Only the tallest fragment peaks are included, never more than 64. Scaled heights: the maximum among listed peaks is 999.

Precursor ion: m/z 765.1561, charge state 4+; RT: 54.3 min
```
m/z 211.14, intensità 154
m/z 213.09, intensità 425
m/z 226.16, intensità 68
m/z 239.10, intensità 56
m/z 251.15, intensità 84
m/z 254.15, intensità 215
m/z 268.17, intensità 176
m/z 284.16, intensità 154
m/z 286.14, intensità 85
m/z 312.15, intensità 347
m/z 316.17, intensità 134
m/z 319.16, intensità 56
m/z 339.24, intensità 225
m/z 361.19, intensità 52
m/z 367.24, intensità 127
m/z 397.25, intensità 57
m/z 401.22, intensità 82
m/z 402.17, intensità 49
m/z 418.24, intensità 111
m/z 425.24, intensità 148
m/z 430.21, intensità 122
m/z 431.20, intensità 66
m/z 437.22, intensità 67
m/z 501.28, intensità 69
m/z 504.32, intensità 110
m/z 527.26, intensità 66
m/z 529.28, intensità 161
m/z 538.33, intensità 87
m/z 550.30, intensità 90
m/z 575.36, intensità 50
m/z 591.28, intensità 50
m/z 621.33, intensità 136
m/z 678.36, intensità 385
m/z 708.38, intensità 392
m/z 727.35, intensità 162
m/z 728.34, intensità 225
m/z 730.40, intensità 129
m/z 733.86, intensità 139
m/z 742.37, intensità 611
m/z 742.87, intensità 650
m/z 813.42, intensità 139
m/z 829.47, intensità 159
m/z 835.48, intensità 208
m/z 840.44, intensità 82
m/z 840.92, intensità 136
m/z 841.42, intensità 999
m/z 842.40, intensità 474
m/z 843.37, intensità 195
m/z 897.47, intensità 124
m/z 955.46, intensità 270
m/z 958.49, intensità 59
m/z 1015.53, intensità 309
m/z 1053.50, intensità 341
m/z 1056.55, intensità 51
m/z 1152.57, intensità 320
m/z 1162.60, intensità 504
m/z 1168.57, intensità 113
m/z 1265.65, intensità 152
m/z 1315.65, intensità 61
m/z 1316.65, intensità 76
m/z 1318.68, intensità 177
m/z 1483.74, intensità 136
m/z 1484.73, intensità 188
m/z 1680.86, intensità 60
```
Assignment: HIADLAGYPDVLLPVPAFNVINGGSHAGN[Deamidated]K
How sure: weak, 55%
Other possibilities: HIADLAGYPDVLLPVPAFNVIN[Deamidated]GGSHAGNK, weak, 40%
Neutral mass: 3056.595 Da
Fragment matches, taking the likeliest candidate:
y3	319.16
y5	527.26
y8	728.34
y10	955.46
y12	1168.57
y13	1315.65
y15	1483.74
y15(2+)	742.37
y17(2+)	840.44
b2	251.15
b4	437.22
b5	550.30
b6	621.33
b7	678.36
b8	841.42
b10	1053.50
b11	1152.57
b12	1265.65
y15-NH3(2+)	733.86
a8	813.42
int VPA	268.17
int PDV	312.15
int PAF	316.17
int FNV	361.19
int PDVL	425.24
int PAFN	430.21
int PAFNV	529.28
int PDVLL	538.33
y15(2+) 13C	742.87
y13 13C	1316.65
y15 13C	1484.73

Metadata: Cleavage enzyme: trypsin. MS/MS acquired on Q Exactive HF.